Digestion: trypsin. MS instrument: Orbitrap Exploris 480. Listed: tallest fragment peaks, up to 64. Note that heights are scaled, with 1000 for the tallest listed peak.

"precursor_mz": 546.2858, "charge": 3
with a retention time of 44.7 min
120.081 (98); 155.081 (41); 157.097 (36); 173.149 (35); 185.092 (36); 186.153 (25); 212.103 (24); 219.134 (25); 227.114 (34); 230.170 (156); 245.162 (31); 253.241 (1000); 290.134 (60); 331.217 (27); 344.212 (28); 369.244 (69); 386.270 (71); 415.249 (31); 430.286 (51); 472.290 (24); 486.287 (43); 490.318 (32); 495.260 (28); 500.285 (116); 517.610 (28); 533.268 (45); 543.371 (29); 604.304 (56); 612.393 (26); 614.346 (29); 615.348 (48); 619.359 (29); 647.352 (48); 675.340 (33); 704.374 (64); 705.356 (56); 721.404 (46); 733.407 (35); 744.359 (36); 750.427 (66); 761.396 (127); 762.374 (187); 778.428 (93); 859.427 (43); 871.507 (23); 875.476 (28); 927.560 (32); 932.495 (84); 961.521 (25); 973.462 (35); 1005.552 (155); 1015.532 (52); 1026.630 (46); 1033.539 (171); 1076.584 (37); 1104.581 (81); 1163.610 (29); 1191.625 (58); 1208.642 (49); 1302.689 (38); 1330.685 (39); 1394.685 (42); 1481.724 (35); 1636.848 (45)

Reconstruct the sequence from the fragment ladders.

Precursor record: m/z 546.2858 | charge 3+ | neutral mass 1635.836 Da.

y series read C-terminus first; origin at water plus a proton (19.018):
y ion 290.134: +271.116 = a gap that may be D + R (this step gives no order)
y ion 533.268: +243.134 = a gap that may be R + S (this step gives no order)
y ion 604.304: +71.036 = A
y ion 705.356: +101.052 = T
y ion 762.374: +57.018 = G
y ion 859.427: +97.053 = P
y ion 973.462: +114.035 = a mass that would fit N, or G + G
Last y -> MH+ (whole peptide): 663.38 = residues left unassigned

From a start of one proton (1.007), the b ions read from the N-terminal end:
b1 386.270: +385.263 = R with the terminal +229.16
b ion 721.404: +335.134 = residues left unassigned
b ion 778.428: +57.024 = G
b ion 875.476: +97.048 = P
b ion 932.495: +57.019 = G
b ion 1033.539: +101.044 = T
b ion 1104.581: +71.042 = A
b ion 1191.625: +87.044 = S

Across the two ladders, b 386.270 to the complement of y 973.462: 278.12 = a gap that may be F + M (this step gives no order)
Across the two ladders, b 721.404 to the complement of y 973.462: 57.02 = G
Across the two ladders, b 1191.625 to the complement of y 290.134: 156.09 = R

Putting the steps together: [TMT6plex]-R[278.12 Da]GGPGTASR[271.116 Da]. This is not a full sequence.

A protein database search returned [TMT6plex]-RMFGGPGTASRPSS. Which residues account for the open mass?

MF weighs 278.109, for the gap of 278.12.
PSS weighs 271.117, for the gap of 271.116.
Whole peptide: calculated 1635.835 Da, measured 1635.836.

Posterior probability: 99%
Annotation:
ion	m/z
immonium F	120.081
GGP internal	212.103
whole tag	230.170
y3	290.134
b1	386.270
b2-NH3	500.285
y5	533.268
y6	604.304
b3-NH3	647.352
b4-NH3	704.374
y7	705.356
b4	721.404
y8-H2O	744.359
a5	750.427
b5-NH3	761.396
y8	762.374
b5	778.428
y9	859.427
b6	875.476
b7	932.495
y11	973.462
a8	1005.552
b8-H2O	1015.532
b8	1033.539
a9	1076.584
b9	1104.581
b10	1191.625
b11-NH3	1330.685
parent	1636.848